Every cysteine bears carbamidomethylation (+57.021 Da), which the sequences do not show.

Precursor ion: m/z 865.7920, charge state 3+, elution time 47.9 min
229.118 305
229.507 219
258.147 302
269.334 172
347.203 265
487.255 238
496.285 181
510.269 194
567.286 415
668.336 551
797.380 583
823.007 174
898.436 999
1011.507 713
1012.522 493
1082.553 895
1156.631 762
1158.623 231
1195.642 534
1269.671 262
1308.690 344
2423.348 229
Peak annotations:
- 229.118: VE internal
- 258.147: b3
- 347.203: y3
- 510.269: y4
- 567.286: y5
- 668.336: y6
- 797.380: y7
- 898.436: y8
- 1011.507: y9
- 1082.553: y10
- 1195.642: y11
- 1308.690: y12
Peptide call: SAVETAESIQASLIIALTETGYTAR
Confidence: 90%
Modifications: none | Molecular formula: C112H187N29O41 | Theoretical neutral mass: 2594.3439 Da | Precursor mass error: +3.9 ppm | Matched intensity: 67% | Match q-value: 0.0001 | Neutral mass: 2594.354 Da

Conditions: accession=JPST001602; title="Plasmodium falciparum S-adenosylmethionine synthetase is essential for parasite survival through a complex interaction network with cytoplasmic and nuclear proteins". Experimental condition: organism: Plasmodium falciparum; strain: NF54; extract: streptavidin pull-down of biotinylated proteins; method: nanoLC-MS/MS Orbitrap Exploris 480 DDA positive mode. The protease here was trypsin. MS/MS fragmentation: HCD.